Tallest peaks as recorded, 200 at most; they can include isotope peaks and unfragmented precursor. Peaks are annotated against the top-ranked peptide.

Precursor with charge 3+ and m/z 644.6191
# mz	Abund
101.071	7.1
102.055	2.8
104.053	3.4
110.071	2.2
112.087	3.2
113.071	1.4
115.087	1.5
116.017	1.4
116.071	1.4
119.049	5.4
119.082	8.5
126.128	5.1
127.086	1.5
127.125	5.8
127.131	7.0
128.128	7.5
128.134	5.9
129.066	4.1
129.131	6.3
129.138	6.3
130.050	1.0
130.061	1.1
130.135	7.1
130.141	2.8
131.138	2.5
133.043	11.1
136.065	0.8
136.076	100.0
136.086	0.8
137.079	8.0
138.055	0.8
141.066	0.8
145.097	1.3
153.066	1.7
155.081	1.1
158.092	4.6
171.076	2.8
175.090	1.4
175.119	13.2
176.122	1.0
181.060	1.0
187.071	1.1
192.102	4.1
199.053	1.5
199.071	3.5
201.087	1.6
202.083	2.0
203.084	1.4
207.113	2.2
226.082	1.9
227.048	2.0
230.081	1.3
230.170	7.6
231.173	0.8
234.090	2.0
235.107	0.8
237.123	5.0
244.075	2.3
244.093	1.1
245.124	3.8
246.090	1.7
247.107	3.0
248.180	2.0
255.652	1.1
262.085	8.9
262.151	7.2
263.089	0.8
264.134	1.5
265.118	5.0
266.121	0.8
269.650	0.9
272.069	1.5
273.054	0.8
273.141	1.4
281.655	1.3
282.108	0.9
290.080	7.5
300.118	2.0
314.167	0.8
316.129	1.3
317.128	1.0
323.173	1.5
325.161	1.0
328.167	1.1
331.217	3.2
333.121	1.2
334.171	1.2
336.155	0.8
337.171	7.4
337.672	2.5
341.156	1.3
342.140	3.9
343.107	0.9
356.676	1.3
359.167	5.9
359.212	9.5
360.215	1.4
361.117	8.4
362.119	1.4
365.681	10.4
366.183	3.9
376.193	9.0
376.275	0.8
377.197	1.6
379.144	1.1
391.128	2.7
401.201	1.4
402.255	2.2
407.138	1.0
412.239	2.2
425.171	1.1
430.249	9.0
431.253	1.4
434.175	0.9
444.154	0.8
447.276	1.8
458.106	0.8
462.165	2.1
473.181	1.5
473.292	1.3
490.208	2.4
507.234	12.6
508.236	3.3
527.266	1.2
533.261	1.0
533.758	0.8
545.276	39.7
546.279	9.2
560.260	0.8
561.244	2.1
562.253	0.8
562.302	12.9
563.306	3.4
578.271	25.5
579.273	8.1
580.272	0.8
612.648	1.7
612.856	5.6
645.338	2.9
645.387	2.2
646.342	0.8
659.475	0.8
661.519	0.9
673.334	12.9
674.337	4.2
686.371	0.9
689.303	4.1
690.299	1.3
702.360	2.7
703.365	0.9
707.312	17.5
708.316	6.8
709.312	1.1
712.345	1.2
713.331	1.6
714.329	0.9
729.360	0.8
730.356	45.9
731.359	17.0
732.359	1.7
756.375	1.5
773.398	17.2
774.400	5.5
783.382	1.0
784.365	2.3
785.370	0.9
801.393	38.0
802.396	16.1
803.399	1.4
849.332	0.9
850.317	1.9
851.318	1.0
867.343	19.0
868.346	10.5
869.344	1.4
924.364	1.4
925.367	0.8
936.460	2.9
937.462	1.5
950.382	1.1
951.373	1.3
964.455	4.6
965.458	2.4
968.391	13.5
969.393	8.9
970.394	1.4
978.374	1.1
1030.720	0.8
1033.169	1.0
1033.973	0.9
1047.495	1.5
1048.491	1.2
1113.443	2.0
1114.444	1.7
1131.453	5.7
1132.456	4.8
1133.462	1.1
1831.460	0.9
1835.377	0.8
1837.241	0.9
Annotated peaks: y1 +R = 175.12, y2 +S = 262.15, y3 +N = 376.19, y4 +M = 507.23, y5 +A = 578.27, y6 +E = 707.31, y7 +C[Carbamidomethyl] = 867.34, y7^2 = 434.18, y8 +T = 968.39, y9 +Y = 1131.45, b1 +[TMT6plex]-E = 359.21, b2 +A = 430.25, b3 +D = 545.28, b4 +Q = 673.33, b5 +G = 730.36, b6 +A = 801.39, b7 +Y = 964.46, y1-NH3 = 158.09, y2-NH3 = 245.12, y3-NH3 = 359.17, y4-NH3 = 490.21, y5-H2O = 560.26, y5-NH3 = 561.24, y6-H2O = 689.30, y7-H2O = 849.33, y7-NH3 = 850.32, y7-H2O^2 = 425.17, y8-H2O = 950.38, y8-NH3 = 951.37, y9-H2O = 1113.44, b2-H2O = 412.24, b3-H2O = 527.27, b5-H2O = 712.35, b5-NH3 = 713.33, b6-H2O = 783.38, b6-NH3 = 784.37, b8-H2O = 1047.50, a1 = 331.22, a2 = 402.26, a4 = 645.34, a5 = 702.36, a6 = 773.40, a7 = 936.46, internal GA = 129.07, internal AM-CO = 175.09, internal AD = 187.07, internal EA = 201.09, internal NS = 202.08, internal AM = 203.08, internal AY-CO = 207.11, internal TC[Carbamidomethyl]-CO = 234.09, internal AY = 235.11, internal YT-CO = 237.12, internal TC[Carbamidomethyl]-H2O = 244.08, internal DQ = 244.09, internal MN = 246.09, internal YT-H2O = 247.11, internal TC[Carbamidomethyl] = 262.09, internal YT = 265.12, internal C[Carbamidomethyl]E-H2O = 272.07, internal C[Carbamidomethyl]E = 290.08, internal AMN = 317.13, internal MNS = 333.12, internal AYT = 336.16, internal C[Carbamidomethyl]EA-H2O = 343.11, internal C[Carbamidomethyl]EA = 361.12, internal TC[Carbamidomethyl]E = 391.13, internal TC[Carbamidomethyl]EA = 462.17, Q immonium = 101.07, E immonium = 102.06, M immonium = 104.05, R-NH3 immonium = 112.09, C(cam) immonium = 133.04, Y immonium = 136.08, tag ion = 230.17, tag reporter = 126.13, tag reporter = 127.13, tag reporter = 127.13, tag reporter = 128.13, tag reporter = 128.13, tag reporter = 129.13, tag reporter = 129.14, tag reporter = 130.14, tag reporter = 130.14, tag reporter = 131.14, Y immonium iso1 = 137.08, y1 iso1 = 176.12, tag ion iso1 = 231.17, internal TC[Carbamidomethyl] iso1 = 263.09, internal YT iso1 = 266.12, b1 iso1 = 360.22, internal C[Carbamidomethyl]EA iso1 = 362.12, y3 iso1 = 377.20, b2 iso1 = 431.25, y4 iso1 = 508.24, b3 iso1 = 546.28, y5-NH3 iso1 = 562.25, y5 iso1 = 579.27, y5 iso2 = 580.27, a4 iso1 = 646.34, b4 iso1 = 674.34, a5 iso1 = 703.37, y6 iso1 = 708.32, y6 iso2 = 709.31, b5-NH3 iso1 = 714.33, b5 iso1 = 731.36, b5 iso2 = 732.36, a6 iso1 = 774.40, b6-NH3 iso1 = 785.37, b6 iso1 = 802.40, b6 iso2 = 803.40, y7-NH3 iso1 = 851.32, y7 iso1 = 868.35, y7 iso2 = 869.34, a7 iso1 = 937.46, b7 iso1 = 965.46, y8 iso1 = 969.39, y8 iso2 = 970.39, b8-H2O iso1 = 1048.49, y9-H2O iso1 = 1114.44, y9 iso1 = 1132.46, y9 iso2 = 1133.46
Likeliest peptide: [TMT6plex]-EADQGAYTC[Carbamidomethyl]EAMNSR
Reliability: firm
Could also be: none found
Mods: a TMT 6/10/11-plex tag on the N-terminus and carbamidomethylation on C9 | Molecular formula: C74[13C]4H123N22[15N]O30S2 | Monoisotopic mass: 1930.8352 Da | Bond coverage: 14 of 14 | Taxon: Mus musculus | Order not shown by the fragments: none

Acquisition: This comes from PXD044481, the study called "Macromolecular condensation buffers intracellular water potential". Species sampled: Mus musculus. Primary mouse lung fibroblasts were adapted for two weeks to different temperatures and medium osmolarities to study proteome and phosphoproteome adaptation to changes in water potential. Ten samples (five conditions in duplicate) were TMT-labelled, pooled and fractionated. Recorded for this sample: material: primary lung fibroblasts; tmt channels: control, hypoosmotic, hyperosmotic, low temperature, high temperature (duplicates) mixed in one run. Protease used: trypsin. Instrument: Q Exactive (fragmentation by HCD).